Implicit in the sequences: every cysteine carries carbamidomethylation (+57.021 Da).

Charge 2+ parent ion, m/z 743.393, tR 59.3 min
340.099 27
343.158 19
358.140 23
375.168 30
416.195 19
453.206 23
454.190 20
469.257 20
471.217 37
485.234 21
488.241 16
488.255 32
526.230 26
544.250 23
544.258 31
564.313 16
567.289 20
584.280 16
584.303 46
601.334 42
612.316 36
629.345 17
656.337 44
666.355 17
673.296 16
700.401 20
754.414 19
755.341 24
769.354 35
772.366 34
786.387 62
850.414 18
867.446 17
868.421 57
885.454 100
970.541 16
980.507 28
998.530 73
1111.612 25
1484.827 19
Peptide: MGLNQLEVILNNQ (0.98)
Modified residues: none | Intensity explained: 59% | Backbone bonds with an ion: 6 of 12 | From protein: SRPBCC domain-containing protein (D1632_03070, A0A3M7LDZ8) | Species: Chryseobacterium nematophagum | Observed mass: 1484.771 Da | Residues whose order the peaks leave open: M1-N4, L6-E7, N11-Q13
Annotated peaks: 358.140: y3-NH3, 375.168: y3, 416.195: b4, 471.217: y4-NH3, 485.234: NQLE internal, 488.241: y4, 544.258: b5, 584.303: y5-NH3, 601.334: y5, 700.401: y6, 769.354: b7-NH3, 786.387: b7, 867.446: b8-H2O, 868.421: b8-NH3, 885.454: b8, 970.541: a9, 980.507: b9-H2O, 998.530: b9, 1111.612: b10

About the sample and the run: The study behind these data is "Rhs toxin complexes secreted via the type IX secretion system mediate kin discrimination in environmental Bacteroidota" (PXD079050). Material from Chryseobacterium nematophagum was analysed. Recorded for this sample: material: culture supernatant (secreted proteins); time: overnight culture; extract: TCA precipitation. enzyme=trypsin. The measurements were made on timsTOF HT.